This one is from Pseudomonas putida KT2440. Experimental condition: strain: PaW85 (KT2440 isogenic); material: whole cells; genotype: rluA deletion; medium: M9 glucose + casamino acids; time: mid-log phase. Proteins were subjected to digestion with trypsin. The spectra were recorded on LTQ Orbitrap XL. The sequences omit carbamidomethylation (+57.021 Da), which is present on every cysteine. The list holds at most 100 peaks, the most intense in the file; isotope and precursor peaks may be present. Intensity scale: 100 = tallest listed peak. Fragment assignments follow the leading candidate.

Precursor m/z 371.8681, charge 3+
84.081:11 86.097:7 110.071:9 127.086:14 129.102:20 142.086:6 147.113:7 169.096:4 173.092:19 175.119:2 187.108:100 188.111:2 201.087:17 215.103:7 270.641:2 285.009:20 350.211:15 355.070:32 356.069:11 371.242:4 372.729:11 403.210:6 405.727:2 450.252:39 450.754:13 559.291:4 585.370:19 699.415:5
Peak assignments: {"187.108": "a2+", "450.252": "y8++", "129.102": "y1-H2O+", "173.092": "internal-AE-CO", "585.370": "y5+", "201.087": "internal-AE", "350.211": "y6++", "450.754": "y8++ 13C", "84.081": "immonium K-NH3", "215.103": "b2+", "147.113": "y1+", "699.415": "y6+", "405.727": "y7-H2O++", "188.111": "a2+ 13C"}
Suggested sequence: DVAENPKNVK
Certainty: 90%
Other candidates: -
PTMs: none
Formula: C47H80N14O17
Monoisotopic mass: 1112.5826 Da
Precursor error: -0.1 ppm
Bond coverage: 4 of 9
Protein: Methionine ABC transporter, periplasmic binding protein (metQ, Q88RL7)
Position in protein: 156-165
Organism: Pseudomonas putida
Neutral mass: 1112.582 Da